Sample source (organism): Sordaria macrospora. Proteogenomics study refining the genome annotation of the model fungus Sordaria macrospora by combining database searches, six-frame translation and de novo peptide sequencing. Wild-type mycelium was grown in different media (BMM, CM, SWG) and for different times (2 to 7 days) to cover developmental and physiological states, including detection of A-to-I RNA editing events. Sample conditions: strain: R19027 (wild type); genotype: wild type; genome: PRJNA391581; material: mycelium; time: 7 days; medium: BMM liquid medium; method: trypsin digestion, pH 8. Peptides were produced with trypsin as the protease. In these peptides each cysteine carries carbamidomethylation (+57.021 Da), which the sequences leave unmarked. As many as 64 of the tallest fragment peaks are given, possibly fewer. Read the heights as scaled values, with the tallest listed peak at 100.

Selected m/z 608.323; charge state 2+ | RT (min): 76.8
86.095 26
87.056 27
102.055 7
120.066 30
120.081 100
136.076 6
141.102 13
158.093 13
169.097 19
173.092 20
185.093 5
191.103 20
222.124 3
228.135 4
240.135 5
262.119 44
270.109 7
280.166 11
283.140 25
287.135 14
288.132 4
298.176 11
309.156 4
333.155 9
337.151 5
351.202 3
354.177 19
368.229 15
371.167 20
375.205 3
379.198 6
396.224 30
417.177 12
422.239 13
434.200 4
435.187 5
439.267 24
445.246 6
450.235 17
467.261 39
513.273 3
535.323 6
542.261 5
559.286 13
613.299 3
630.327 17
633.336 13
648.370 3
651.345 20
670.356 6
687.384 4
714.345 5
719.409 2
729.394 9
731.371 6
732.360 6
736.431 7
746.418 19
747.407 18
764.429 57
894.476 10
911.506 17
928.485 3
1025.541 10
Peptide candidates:
- APANLPSIFNAT | almost certain
Modifications: none
Formula: C55H86N14O17
Share of listed intensity explained: 83%
Source protein: Small ribosomal subunit protein uS2 (RPS0, A0A8S8ZKC6)
Position in protein: 2-13
Taxon: Sordaria macrospora
Cleavage: one end was not made by the enzyme
Order not fixed by the main ion series: A1-P2, P6-S7
Fragment assignments:
120.066 → y_1
191.103 → y_2
169.097 → b_2
240.135 → b_3
354.177 → b_4
467.261 → b_5
651.345 → b_7
764.429 → b_8
911.506 → b_9
1025.541 → b_10
102.055 → y_1-H2O
173.092 → y_2-H2O
287.135 → y_3-H2O
434.200 → y_4-H2O
435.187 → y_4-NH3
731.371 → y_7-H2O
732.360 → y_7-NH3
222.124 → b_3-H2O
337.151 → b_4-NH3
450.235 → b_5-NH3
633.336 → b_7-H2O
746.418 → b_8-H2O
747.407 → b_8-NH3
894.476 → b_9-NH3
141.102 → a_2
439.267 → a_5
736.431 → a_8
185.093 → int. PS
228.135 → int. NL
262.119 → int. FN
280.166 → int. LPS-H2O
283.140 → int. PAN
298.176 → int. LPS
333.155 → int. FNA
375.205 → int. IFN
396.224 → int. PANL
445.246 → int. PSIF
559.286 → int. PSIFN
630.327 → int. PSIFNA
86.095 → imm(L/I)
87.056 → imm(N)
120.081 → imm(F)